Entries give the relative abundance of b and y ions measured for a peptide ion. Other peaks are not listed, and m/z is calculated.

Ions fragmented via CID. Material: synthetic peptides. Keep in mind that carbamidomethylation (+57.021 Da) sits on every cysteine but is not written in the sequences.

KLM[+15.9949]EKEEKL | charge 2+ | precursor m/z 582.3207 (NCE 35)
242.186 | 22 = b2
260.197 | 41 = y2
388.205 | 3 = b6++
388.213 | 3 = y6++
389.222 | 101 = b3
389.239 | 101 = y3
452.726 | 15 = b7++
461.731 | 13 = y7++
516.773 | 999 = b8++
518.264 | 135 = b4
518.273 | 135 = y8++
518.282 | 135 = y4
646.359 | 76 = b5
646.377 | 76 = y5
775.402 | 119 = b6
775.420 | 119 = y6
904.444 | 137 = b7
922.455 | 70 = y7
1032.539 | 3 = b8
1035.539 | 56 = y8

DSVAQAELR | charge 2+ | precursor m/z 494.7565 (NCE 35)
175.119 | 84 = y1
203.066 | 60 = b2
244.645 | 3 = y4++
288.203 | 330 = y2
302.135 | 221 = b3
308.674 | 23 = y5++
344.193 | 35 = y6++
373.172 | 268 = b4
393.727 | 360 = y7++
417.246 | 226 = y3
437.243 | 24 = y8++
488.283 | 298 = y4
501.230 | 89 = b5
572.267 | 100 = b6
616.341 | 534 = y5
687.378 | 999 = y6
701.310 | 90 = b7
786.447 | 150 = y7
814.394 | 83 = b8
873.479 | 1 = y8

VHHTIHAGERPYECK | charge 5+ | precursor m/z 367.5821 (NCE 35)
119.071 | 1 = b2++
147.113 | 39 = y1
154.075 | 7 = y2++
159.085 | 1 = b4+++
187.600 | 164 = b3++
196.780 | 40 = b5+++
237.135 | 278 = b2
238.124 | 60 = b4++
242.466 | 172 = b6+++
266.145 | 51 = b7+++
285.152 | 81 = b8+++
294.666 | 18 = b5++
300.128 | 126 = y4++
307.143 | 384 = y2
327.820 | 54 = y7+++
328.167 | 18 = b9+++
346.827 | 30 = y8+++
348.655 | 58 = y5++
363.196 | 13 = b6++
374.194 | 83 = b3
380.200 | 25 = b10+++
398.714 | 21 = b7++
416.193 | 598 = y10+++
427.225 | 168 = b8++
436.186 | 92 = y3
453.887 | 363 = y11+++
466.906 | 310 = b12+++
475.241 | 35 = b4
487.570 | 518 = y12+++
491.227 | 586 = y7++
491.746 | 586 = b9++
509.920 | 625 = b13+++
519.737 | 999 = y8++
533.256 | 215 = y13+++
555.256 | 807 = y9++
578.943 | 3 = y14+++
588.325 | 69 = b5
599.249 | 10 = y4
618.323 | 3 = b11++
680.327 | 22 = y11++
696.302 | 34 = y5
699.855 | 6 = b12++
725.384 | 3 = b6
764.376 | 9 = b13++
853.443 | 6 = b8
981.446 | 5 = y7

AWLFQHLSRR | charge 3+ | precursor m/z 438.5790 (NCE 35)
166.114 | 2 = y2++
175.119 | 20 = y1
258.124 | 189 = b2
266.172 | 4 = y4++
331.220 | 5 = y2
334.701 | 7 = y5++
371.208 | 33 = b3
392.200 | 10 = b6++
398.730 | 35 = y6++
418.252 | 17 = y3
472.265 | 232 = y7++
492.259 | 11 = b8++
518.276 | 17 = b4
528.807 | 999 = y8++
531.336 | 10 = y4
570.309 | 10 = b9++
621.846 | 46 = y9++
646.335 | 2 = b5
668.395 | 1 = y5
783.394 | 3 = b6
796.454 | 1 = y6
896.478 | 1 = b7
1056.606 | 1 = y8

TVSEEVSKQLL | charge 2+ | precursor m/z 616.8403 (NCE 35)
201.123 | 36 = b2
245.186 | 136 = y2
288.155 | 25 = b3
294.689 | 4 = y5++
344.224 | 5 = y6++
373.245 | 59 = y3
417.198 | 17 = b4
430.722 | 39 = b8++
473.266 | 23 = y8++
494.751 | 747 = b9++
501.340 | 103 = y4
516.782 | 86 = y9++
546.241 | 47 = b5
551.293 | 999 = b10++
566.316 | 20 = y10++
588.372 | 194 = y5
645.309 | 75 = b6
687.440 | 60 = y6
732.341 | 40 = b7
816.483 | 43 = y7
860.436 | 154 = b8
945.525 | 26 = y8
988.495 | 732 = b9
1032.557 | 141 = y9
1101.579 | 117 = b10

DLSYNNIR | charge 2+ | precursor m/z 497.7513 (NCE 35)
175.119 | 46 = y1
229.118 | 290 = b2
288.203 | 52 = y2
316.150 | 120 = b3
340.180 | 18 = y5++
383.696 | 189 = y6++
402.246 | 60 = y3
440.238 | 49 = y7++
479.214 | 99 = b4
516.289 | 192 = y4
593.257 | 20 = b5
679.352 | 256 = y5
707.299 | 18 = b6
766.384 | 999 = y6
820.384 | 37 = b7
879.468 | 1 = y7

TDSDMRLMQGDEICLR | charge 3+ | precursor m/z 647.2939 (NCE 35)
217.082 | 51 = b2
281.163 | 7 = y4++
288.203 | 28 = y2
304.114 | 13 = b3
403.197 | 16 = y6++
410.187 | 20 = b7++
419.141 | 21 = b4
431.708 | 9 = y7++
448.234 | 114 = y3
475.707 | 48 = b8++
495.737 | 63 = y8++
539.736 | 147 = b9++
550.181 | 37 = b5
561.258 | 156 = y9++
561.318 | 156 = y4
568.247 | 55 = b10++
617.800 | 52 = y10++
625.761 | 149 = b11++
690.282 | 197 = b12++
690.360 | 197 = y5
695.850 | 36 = y11++
706.282 | 21 = b6
746.824 | 35 = b13++
761.370 | 140 = y12++
805.387 | 87 = y6
818.884 | 117 = y13++
819.367 | 128 = b7
826.839 | 12 = b14++
862.400 | 999 = y14++
862.409 | 999 = y7
919.913 | 45 = y15++
950.407 | 61 = b8
990.467 | 77 = y8
1078.466 | 19 = b9
1121.508 | 7 = y9
1135.487 | 4 = b10
1234.592 | 1 = y10
1250.514 | 4 = b11
1379.557 | 3 = b12

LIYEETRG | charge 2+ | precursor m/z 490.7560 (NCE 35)
227.175 | 781 = b2
232.140 | 34 = y2
296.140 | 1 = y5++
333.188 | 147 = y3
377.672 | 620 = y6++
390.239 | 146 = b3
434.214 | 47 = y7++
453.240 | 512 = b7++
462.231 | 299 = y4
519.281 | 111 = b4
591.273 | 445 = y5
648.324 | 63 = b5
749.372 | 25 = b6
754.337 | 999 = y6
867.421 | 47 = y7
905.473 | 1 = b7

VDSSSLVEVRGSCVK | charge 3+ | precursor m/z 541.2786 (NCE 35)
215.103 | 108 = b2
246.181 | 1 = y2
247.126 | 1 = y4++
302.135 | 18 = b3
353.687 | 15 = y6++
389.167 | 6 = b4
403.221 | 47 = y7++
406.212 | 3 = y3
467.742 | 65 = y8++
476.199 | 2 = b5
493.244 | 5 = y4
517.277 | 141 = y9++
536.785 | 2 = b10++
550.265 | 8 = y5
565.296 | 1 = b11++
573.819 | 100 = y10++
589.283 | 15 = b6
608.812 | 7 = b12++
617.335 | 312 = y11++
660.851 | 108 = y12++
688.351 | 14 = b7
688.827 | 14 = b13++
704.367 | 999 = y13++
706.366 | 42 = y6
738.362 | 10 = b14++
761.880 | 264 = y14++
805.435 | 1 = y7
817.394 | 6 = b8
916.462 | 7 = b9
934.477 | 2 = y8
1072.563 | 1 = b10

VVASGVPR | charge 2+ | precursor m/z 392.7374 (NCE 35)
175.119 | 4 = y1
199.144 | 415 = b2
258.150 | 1 = y5++
270.181 | 102 = b3
272.172 | 59 = y2
293.669 | 20 = y6++
343.203 | 16 = y7++
357.213 | 78 = b4
371.240 | 32 = y3
414.235 | 15 = b5
428.262 | 116 = y4
513.303 | 39 = b6
515.294 | 160 = y5
586.331 | 999 = y6
610.356 | 2 = b7
685.399 | 13 = y7

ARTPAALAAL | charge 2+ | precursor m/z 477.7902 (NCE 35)
132.102 | 1 = y1
203.139 | 60 = y2
228.146 | 3 = b2
249.145 | 1 = b5++
274.176 | 35 = y3
329.193 | 7 = b3
341.206 | 17 = b7++
376.724 | 271 = b8++
387.260 | 20 = y4
412.243 | 999 = b9++
426.246 | 1 = b4
442.272 | 3 = y9++
458.297 | 7 = y5
497.283 | 8 = b5
529.334 | 1 = y6
568.320 | 27 = b6
626.387 | 5 = y7
681.404 | 94 = b7
727.435 | 6 = y8
752.441 | 142 = b8
823.478 | 69 = b9